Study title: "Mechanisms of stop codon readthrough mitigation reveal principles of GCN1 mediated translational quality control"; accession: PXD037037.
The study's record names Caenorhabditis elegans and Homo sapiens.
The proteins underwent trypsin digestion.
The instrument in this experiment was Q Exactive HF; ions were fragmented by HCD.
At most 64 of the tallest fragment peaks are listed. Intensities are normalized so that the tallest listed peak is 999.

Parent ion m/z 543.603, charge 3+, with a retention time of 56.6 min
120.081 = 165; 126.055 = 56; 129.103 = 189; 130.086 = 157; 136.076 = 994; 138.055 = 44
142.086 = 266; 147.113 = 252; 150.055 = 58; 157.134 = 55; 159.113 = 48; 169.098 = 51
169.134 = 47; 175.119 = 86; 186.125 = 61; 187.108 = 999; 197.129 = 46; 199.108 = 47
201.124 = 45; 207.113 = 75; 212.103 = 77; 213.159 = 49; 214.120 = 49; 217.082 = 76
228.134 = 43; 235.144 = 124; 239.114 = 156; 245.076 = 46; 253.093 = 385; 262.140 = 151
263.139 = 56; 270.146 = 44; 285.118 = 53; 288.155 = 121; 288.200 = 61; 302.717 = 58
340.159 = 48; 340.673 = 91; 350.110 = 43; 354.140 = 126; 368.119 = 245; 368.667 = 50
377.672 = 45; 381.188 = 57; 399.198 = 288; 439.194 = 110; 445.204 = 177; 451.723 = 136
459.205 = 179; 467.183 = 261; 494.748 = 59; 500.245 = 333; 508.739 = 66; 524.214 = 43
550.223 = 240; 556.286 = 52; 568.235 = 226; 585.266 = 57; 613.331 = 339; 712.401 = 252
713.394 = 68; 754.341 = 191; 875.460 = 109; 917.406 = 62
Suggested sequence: HDDVTK(+58.01)YVITHDK, probability 0.75
What each peak is: 147.11 y1; 262.14 y2; 399.20 y3; 500.25 y4; 613.33 y5; 712.40 y6; 875.46 y7; 253.09 b2; 368.12 b3; 467.18 b4; 568.24 b5; 754.34 b6; 377.67 b6^2+; 917.41 b7; 459.21 b7^2+; 508.74 b8^2+; 129.10 y1-H2O; 130.09 y1-NH3; 381.19 y3-H2O; 350.11 b3-H2O; 550.22 b5-H2O; 368.67 b6-H2O^2+; 439.19 a4; 201.12 internal VT; 213.16 internal VI; 235.14 internal YV-CO; 239.11 internal TH; 263.14 internal YV; 270.15 internal TK(+58.01)-H2O; 288.16 internal TK(+58.01); 354.14 internal THD; 136.08 imm. Y